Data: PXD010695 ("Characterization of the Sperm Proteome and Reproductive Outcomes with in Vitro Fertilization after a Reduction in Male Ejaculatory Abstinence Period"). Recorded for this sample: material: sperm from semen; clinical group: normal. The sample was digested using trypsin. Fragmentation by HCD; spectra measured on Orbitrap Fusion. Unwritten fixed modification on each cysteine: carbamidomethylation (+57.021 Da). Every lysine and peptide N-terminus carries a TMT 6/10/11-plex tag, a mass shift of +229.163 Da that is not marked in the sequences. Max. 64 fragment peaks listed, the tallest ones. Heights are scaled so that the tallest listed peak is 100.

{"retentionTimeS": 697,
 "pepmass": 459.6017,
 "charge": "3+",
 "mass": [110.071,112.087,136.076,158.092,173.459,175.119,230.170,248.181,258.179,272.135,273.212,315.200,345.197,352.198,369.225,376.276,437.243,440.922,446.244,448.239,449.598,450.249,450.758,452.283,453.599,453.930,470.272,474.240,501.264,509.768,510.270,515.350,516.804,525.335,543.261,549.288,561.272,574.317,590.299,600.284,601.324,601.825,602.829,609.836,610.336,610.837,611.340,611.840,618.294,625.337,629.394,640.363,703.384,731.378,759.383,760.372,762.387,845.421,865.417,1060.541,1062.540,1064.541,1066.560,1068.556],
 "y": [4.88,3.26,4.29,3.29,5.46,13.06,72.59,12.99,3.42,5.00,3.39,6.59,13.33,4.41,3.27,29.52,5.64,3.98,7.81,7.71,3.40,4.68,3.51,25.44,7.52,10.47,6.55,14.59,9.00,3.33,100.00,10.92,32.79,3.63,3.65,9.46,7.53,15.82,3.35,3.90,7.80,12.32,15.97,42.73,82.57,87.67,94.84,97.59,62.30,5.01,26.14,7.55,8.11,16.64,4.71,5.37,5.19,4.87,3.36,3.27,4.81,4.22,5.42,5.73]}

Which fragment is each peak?
y1	376.28
y6^2	452.28
y7^2	516.80
b1	345.20
b2	474.24
b3	561.27
b4	618.29
b5	731.38
b6	845.42
b7^2	501.26
y2-NH3	515.35
y2-NH3^2	258.18
y3-NH3	629.39
y3-NH3^2	315.20
b3-H2O	543.26
b4-H2O	600.28
a2	446.24
a4	590.30
a5	703.38
prec-H2O^3	453.60
prec-NH3^3	453.93
imm R-NH3	112.09
intact tag	230.17

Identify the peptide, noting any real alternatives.
DESGLNRK 99%

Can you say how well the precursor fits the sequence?
Calculation gives m/z 459.6015, hence an error of +0.5 ppm.